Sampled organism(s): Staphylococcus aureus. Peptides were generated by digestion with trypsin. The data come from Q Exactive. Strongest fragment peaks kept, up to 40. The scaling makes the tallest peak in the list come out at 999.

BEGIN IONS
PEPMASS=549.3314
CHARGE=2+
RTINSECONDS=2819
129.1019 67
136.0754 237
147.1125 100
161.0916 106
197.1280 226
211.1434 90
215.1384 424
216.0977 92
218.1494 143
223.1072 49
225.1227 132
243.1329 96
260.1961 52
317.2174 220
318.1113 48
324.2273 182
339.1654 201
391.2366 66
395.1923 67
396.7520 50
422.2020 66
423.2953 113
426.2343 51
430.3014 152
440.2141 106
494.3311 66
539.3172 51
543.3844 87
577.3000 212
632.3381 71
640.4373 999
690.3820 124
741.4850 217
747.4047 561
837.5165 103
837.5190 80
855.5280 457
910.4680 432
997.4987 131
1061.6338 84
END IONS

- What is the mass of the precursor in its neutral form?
  First m/z − 1.00728, then × 2: 1096.648 Da.

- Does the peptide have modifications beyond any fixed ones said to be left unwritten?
  No, none to report.

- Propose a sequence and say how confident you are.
  #1 ELNTPLIVAK (0.99)

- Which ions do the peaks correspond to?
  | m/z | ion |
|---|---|
| 640.4373 | y_6 |
| 855.5280 | y_8 |
| 215.1384 | a_2 |
| 317.2174 | y_3 |
| 741.4850 | y_7 |
| 339.1654 | b_3-18 |
| 324.2273 | int. PLI |
| 430.3014 | y_4 |
| 218.1494 | y_2 |
| 225.1227 | b_2-18 |
| 423.2953 | int. PLIV |
| 440.2141 | b_4-18 |
| 147.1125 | y_1 |
| 243.1329 | b_2 |
| 216.0977 | int. NT |
| 211.1434 | int. PL |
| 543.3844 | y_5 |
| 837.5190 | y_8-18 |
| 129.1019 | y_1-18 |
| 494.3311 | int. PLIVA |
| 426.2343 | int. LNTP |